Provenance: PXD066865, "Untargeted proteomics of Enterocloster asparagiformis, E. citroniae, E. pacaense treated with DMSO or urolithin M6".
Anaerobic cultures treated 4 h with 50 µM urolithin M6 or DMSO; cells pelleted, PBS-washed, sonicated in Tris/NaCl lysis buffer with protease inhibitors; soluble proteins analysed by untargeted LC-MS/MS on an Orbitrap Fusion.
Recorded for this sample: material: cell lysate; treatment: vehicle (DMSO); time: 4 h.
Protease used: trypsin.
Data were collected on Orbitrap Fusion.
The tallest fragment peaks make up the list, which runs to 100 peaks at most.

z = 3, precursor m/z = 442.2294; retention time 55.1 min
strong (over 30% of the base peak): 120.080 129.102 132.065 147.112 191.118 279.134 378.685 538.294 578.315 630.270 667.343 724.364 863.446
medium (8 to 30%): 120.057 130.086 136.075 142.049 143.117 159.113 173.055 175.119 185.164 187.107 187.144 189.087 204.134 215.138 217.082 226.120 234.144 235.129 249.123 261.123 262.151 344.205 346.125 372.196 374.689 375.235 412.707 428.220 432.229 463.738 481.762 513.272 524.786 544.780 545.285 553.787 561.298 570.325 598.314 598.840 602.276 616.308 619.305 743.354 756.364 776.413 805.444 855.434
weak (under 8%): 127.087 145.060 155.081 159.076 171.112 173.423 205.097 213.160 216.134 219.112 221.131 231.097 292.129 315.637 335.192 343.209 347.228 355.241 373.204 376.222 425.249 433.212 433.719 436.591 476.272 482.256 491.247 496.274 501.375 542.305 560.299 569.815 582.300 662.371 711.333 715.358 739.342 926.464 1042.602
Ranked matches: {"AFGSVSNK[Carboxymethyl]EISK": 0.75, "anything else": 0.25}
Measured neutral mass: 1323.666 Da
Matched peaks:
- imm(F), 120.080
- y1-H2O, 129.102
- y1-NH3, 130.086
- y1, 147.112
- a2, 191.118
- y2-H2O, 216.134
- b2, 219.112
- y2, 234.144
- internal FGS, 292.129
- y3, 347.228
- y7^2, 432.229
- y4, 476.272
- y8^2, 481.762
- y10-H2O^2, 544.780
- y10-H2O^2 M+1, 545.285
- y10^2, 553.787
- y5, 662.371
- y6, 776.413
- y7, 863.446